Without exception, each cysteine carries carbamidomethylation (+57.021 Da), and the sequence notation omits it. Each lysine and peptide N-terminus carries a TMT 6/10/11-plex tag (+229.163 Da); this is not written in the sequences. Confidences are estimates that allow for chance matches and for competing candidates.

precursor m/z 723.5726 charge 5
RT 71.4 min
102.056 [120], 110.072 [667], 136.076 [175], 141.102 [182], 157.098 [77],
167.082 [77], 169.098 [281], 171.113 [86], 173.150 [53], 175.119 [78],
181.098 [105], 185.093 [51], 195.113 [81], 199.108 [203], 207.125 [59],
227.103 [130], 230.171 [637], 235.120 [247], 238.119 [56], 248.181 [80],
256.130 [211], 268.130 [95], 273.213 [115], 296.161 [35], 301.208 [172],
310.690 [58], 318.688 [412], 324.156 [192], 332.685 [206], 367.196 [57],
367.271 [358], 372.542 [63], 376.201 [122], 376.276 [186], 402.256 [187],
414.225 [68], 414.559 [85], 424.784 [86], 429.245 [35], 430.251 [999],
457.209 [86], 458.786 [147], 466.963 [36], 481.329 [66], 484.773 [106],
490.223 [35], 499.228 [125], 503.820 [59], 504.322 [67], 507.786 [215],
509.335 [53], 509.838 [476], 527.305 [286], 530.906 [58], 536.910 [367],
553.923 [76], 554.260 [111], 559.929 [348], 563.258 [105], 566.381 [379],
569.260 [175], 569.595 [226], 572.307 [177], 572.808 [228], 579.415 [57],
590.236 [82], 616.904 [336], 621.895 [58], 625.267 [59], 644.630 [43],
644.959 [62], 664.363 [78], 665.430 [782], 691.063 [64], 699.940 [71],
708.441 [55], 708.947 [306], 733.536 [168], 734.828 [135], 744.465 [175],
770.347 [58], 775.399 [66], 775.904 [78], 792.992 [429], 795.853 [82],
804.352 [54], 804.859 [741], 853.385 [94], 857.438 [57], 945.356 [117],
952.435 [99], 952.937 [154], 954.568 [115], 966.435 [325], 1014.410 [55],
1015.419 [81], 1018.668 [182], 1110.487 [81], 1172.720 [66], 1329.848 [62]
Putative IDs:
1. AEPHSEDDSRDAS[Phospho]PPEPASPTIGLDKK: 99%
Monoisotopic mass: 3612.7917 Da
Mass error: +9.6 ppm
Matched intensity: 68%
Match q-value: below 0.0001
Protein match: Sterile alpha motif domain-containing protein 14 (Samd14, Q8K070)
Residues: 161-187
Organism: Mus musculus
Peak annotations: y1 at 376.28 | y2 at 733.54 | y2^2 at 367.27 | y3^2 at 424.78 | y4^2 at 481.33 | y5 at 1018.67 | y5^2 at 509.84 | y6^2 at 566.38 | y7^2 at 616.90 | y8 at 1329.85 | y8^2 at 665.43 | y9^2 at 708.95 | y10^2 at 744.47 | y11^2 at 792.99 | y14^2 at 954.57 | b1 at 301.21 | b2 at 430.25 | b3 at 527.31 | b4 at 664.36 | b4^2 at 332.69 | b5^2 at 376.20 | b8 at 1110.49 | b11^2 at 734.83 | b11^3 at 490.22 | b12^2 at 770.35 | b16^2 at 1015.42 | y9-18^2 at 699.94 | b5-18^2 at 367.20 | b13-98^2 at 804.86 | b14-98^2 at 853.39 | b16-98^2 at 966.44 | a1 at 273.21 | a2 at 402.26 | internal PA-28 at 141.10 | internal SP-28 at 157.10 | internal SP-18 at 167.08 | internal PA at 169.10 | internal IG at 171.11 | internal PT-18 at 181.10 | internal SP at 185.09 | internal PP at 195.11 | internal PT at 199.11 | internal PH-28 at 207.13 | internal EP at 227.10 | internal PH at 235.12 | internal PAS-18 at 238.12 | internal PAS at 256.13 | internal PPE at 324.16 | imm E at 102.06 | imm H at 110.07 | tag ion at 230.17

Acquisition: This sample is of Mus musculus origin. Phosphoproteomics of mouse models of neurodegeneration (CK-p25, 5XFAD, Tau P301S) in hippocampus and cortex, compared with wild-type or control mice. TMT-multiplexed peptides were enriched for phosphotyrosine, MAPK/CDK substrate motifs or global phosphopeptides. Conditions of this sample: method: TMT labelled, phosphopeptide enrichment, LC-MS/MS. Digestion enzyme: trypsin. Fragmentation: HCD.